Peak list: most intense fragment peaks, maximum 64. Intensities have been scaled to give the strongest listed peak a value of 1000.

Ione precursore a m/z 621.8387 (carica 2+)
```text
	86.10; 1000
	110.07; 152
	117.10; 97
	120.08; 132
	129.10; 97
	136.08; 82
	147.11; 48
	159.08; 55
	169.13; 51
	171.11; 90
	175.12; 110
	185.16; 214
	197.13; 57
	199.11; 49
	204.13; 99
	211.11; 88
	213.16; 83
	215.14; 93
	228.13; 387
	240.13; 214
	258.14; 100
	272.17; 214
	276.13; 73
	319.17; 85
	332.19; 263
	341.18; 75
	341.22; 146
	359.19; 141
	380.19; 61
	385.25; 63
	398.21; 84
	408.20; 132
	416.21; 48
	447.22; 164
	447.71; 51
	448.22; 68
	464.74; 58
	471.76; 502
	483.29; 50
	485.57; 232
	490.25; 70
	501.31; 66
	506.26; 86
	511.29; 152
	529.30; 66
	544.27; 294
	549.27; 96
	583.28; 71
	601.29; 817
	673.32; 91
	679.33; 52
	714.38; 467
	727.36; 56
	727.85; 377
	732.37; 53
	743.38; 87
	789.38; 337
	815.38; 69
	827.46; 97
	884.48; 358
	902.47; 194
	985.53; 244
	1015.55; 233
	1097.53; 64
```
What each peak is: {"y1": 175.12, "y3": 319.17, "y4": 448.22, "y7": 732.37, "y8": 789.38, "y9": 902.47, "y10": 1015.55, "b2": 228.13, "b3": 341.22, "y5-17": 544.27, "b2-17": 211.11, "imm. L/I": 86.10}
ID: VQLLGGNLESGR
Match confidence: 90%
Competing matches: -
Modifications: none; Bonds covered: 7 of 11; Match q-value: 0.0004

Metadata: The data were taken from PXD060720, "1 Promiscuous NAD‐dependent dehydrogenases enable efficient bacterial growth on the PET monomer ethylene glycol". The sample was taken from Paracoccus denitrificans SD1. Sample conditions: material: cells. The proteins were cleaved with trypsin. MS/MS on Orbitrap Exploris 480, fragmentation by HCD.